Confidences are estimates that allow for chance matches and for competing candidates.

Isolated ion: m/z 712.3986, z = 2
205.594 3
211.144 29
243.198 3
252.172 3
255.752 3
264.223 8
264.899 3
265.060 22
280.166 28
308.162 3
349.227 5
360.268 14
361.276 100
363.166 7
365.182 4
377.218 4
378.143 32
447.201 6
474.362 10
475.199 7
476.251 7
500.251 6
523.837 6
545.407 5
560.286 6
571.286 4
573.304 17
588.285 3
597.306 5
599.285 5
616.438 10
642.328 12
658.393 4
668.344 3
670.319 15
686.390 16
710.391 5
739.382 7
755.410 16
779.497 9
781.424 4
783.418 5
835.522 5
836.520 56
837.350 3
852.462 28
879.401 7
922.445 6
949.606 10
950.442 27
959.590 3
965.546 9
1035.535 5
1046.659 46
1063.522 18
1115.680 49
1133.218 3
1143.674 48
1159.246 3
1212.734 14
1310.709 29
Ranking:
#1 IPS[+79.9663]PLGYAAIPIK[+4.0251], 99%
Modifications: phosphorylation on S3 and a SILAC label on K13
Chemical formula: C65H103[2H]4N14O19P
Mass error: +0.1 ppm
Share of listed intensity explained: 75%
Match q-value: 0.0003
Protein match: Ribosomal RNA-processing protein 7 homolog A (RRP7A, Q9Y3A4)
Observed mass: 1422.783 Da
Interpreted peaks:
b2: 211.144
y2: 264.223
PS[+79.9663] internal: 265.060
b3-98: 280.166
y3: 361.276
GYAA internal: 363.166
b4-98: 377.218
b3: 378.143
a4: 447.201
y4: 474.362
b4: 475.199
y10^2+: 523.837
y5: 545.407
a5: 560.286
PLGYAA internal: 573.304
b5: 588.285
y6: 616.438
b7-98: 710.391
y7: 779.497
b8-98: 781.424
y8: 836.520
b9-98: 852.462
b8: 879.401
a9: 922.445
y9: 949.606
b9: 950.442
b10-98: 965.546
a10: 1035.535
y10: 1046.659
b10: 1063.522
y11-98: 1115.680
y12-98: 1212.734
y12: 1310.709

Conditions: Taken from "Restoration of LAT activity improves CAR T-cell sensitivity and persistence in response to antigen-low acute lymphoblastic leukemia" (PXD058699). Biological source: Homo sapiens. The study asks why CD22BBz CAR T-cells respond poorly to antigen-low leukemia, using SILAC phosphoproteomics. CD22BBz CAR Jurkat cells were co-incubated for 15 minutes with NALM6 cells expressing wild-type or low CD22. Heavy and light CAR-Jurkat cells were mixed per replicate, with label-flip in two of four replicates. The peptides come from proteins digested with trypsin. The mass spectrometer used for acquisition was Q Exactive HF-X. Fragments with a clear isotope pattern were recalculated as singly charged ions.